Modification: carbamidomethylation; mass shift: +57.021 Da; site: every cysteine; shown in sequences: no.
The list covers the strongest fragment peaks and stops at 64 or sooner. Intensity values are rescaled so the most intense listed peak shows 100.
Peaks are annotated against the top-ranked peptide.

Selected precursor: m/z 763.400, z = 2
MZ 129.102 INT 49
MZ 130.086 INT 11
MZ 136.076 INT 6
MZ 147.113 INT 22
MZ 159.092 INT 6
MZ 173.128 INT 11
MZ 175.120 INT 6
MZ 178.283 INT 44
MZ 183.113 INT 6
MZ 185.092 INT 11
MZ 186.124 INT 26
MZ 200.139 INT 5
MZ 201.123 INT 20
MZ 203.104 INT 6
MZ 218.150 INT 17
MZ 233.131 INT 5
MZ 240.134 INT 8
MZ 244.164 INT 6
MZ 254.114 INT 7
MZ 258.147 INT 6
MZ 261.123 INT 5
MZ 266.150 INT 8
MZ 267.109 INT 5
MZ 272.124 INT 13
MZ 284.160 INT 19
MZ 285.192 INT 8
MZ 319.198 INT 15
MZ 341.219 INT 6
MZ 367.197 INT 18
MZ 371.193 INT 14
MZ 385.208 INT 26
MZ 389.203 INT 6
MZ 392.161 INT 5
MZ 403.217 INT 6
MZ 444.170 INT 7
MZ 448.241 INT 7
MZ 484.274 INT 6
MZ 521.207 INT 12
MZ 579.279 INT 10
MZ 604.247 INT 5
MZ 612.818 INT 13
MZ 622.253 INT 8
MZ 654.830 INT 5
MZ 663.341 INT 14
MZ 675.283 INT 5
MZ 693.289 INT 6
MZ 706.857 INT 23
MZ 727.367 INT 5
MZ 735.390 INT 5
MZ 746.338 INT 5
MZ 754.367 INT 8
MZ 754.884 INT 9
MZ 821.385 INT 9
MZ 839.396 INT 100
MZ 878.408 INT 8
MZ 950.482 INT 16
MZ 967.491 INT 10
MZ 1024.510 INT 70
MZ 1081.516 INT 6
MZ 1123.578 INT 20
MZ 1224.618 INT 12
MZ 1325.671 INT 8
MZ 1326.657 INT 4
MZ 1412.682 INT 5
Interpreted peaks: 147.113: y1; 218.150: y2; 319.198: y3; 448.241: y4; 579.279: y5; 839.396: y7; 967.491: y8; 1024.510: y9; 1123.578: y10; 1224.618: y11; 612.818: y11^2+; 1325.671: y12; 663.341: y12^2+; 706.857: y13^2+; 201.123: b2; 403.217: b4; 654.830: b12^2+; 129.102: y1-H2O; 130.086: y1-NH3; 200.139: y2-H2O; 821.385: y7-H2O; 183.113: b2-H2O; 284.160: b3-H2O; 385.208: b4-H2O; 484.274: b5-H2O; 173.128: a2; 754.884: parent-NH3^2+; 185.092: internal TT-H2O; 186.124: internal GK; 203.104: internal TT; 261.123: internal PY; 285.192: internal VGK; 389.203: internal STTV; 392.161: internal PYM; 521.207: internal PYME; 622.253: internal PYMET; 693.289: internal PYMETA; 136.076: immonium Y
Plausible peptides:
1) ISTTVGKPYMETAK (confidence 99%)
Molecular formula: C67H112N16O22S; Matched intensity: 73%; Cleavages seen: 12 of 13; Organism: Mus musculus

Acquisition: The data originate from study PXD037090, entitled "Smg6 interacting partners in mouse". The analysed material came from Mus musculus. The sample: material: chromatoid body from testis; genotype: control (Smg6 floxed, Ngn3-Cre negative); extract: DDX4 immunoprecipitation (chromatoid body isolation). Protease for the digest: trypsin. Measured on LTQ Orbitrap Elite (HCD).